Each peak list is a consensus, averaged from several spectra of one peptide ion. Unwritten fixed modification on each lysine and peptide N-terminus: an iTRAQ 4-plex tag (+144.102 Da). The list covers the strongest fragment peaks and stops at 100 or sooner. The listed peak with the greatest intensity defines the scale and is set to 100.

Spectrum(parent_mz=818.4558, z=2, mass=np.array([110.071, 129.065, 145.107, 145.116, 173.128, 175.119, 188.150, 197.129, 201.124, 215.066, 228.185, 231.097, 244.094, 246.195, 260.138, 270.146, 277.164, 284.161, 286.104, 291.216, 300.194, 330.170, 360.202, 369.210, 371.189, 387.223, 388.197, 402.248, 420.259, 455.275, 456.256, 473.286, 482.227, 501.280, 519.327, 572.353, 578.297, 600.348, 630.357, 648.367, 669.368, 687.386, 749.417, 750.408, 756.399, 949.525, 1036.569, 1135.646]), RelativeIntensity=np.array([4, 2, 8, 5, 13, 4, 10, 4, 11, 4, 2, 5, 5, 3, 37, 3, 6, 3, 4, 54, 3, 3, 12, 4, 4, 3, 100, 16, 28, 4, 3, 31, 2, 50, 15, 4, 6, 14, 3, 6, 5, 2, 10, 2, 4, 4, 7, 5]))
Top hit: DQIVSSLTEVEK
Certainty: 0.99
Formula: C65[13C]6H122N16[15N]2O25
Calculated monoisotopic mass: 1634.8971 Da
Bonds covered: 10 of 11
Protein match: Calcium sensing receptor, chloroplastic (CAS, Q9FN48)
Location: 64-75
Residues whose order the peaks leave open: S6-L7
Peaks accounted for: 388.197 b2; 291.216 y1; 501.280 b3; 260.138 b1; 473.286 a3; 420.259 y2; 402.248 y2-18; 519.327 y3; 600.348 b4; 173.128 int SL-28; 360.202 a2; 201.124 int SL; 749.417 y5; 145.107 whole tag; 1036.569 y8; 648.367 y4; 669.368 b5-18; 231.097 int TE; 1135.646 y9; 756.399 b6-18; 572.353 a4; 949.525 y7; 630.357 y4-18; 330.170 int TEV; 387.223 int IVSS; 300.194 int IVS; 687.386 b5; 750.408 y5 isotope

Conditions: Taxonomy: Arabidopsis thaliana. Fragmentation by HCD.